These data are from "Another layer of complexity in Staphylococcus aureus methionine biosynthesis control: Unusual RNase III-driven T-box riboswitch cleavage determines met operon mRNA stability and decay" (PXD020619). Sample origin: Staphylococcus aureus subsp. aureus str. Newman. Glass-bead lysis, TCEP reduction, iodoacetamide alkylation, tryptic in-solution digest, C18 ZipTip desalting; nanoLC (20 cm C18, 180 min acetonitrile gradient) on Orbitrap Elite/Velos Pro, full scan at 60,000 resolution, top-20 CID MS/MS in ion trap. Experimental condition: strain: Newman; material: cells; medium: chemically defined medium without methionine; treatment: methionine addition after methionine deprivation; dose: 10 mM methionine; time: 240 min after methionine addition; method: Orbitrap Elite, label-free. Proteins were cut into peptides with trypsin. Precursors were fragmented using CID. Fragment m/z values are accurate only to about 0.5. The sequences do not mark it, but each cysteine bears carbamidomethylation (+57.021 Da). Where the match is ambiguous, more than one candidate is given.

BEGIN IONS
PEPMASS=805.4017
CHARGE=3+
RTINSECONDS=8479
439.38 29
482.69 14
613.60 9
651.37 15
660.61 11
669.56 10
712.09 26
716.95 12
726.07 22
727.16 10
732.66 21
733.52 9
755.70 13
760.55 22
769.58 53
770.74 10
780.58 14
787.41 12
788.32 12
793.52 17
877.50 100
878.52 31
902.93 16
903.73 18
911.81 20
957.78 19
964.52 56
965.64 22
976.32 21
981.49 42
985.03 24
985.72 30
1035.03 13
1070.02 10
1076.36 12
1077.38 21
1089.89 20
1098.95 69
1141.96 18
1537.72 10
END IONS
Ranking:
1. SMGGLFDEISKDGLSPEYLLSR - strong, 90%
Mods: none
Formula: C106H168N26O36S
Calculated mass: 2413.1835 Da
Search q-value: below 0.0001
Protein match: NAD-dependent protein deacetylase (cobB, P66815)
Species: Staphylococcus aureus
Fragment matches: y7++ 439.38, y8++ 482.69, y5 651.37, b13++ 669.56, b14-H2O++ 716.95, b14++ 726.07, b15-H2O++ 760.55, b15++ 769.58, y6 or y14-H2O++ 780.58, y7 877.50, y7 13C 878.52, y16-NH3++ or y16-H2O++ 902.93, y16++ 911.81, y8 964.52, y8 13C 965.64, y17++ 985.03, y19++ 1070.02, b20++ 1077.38, y20++ 1098.95, b15 1537.72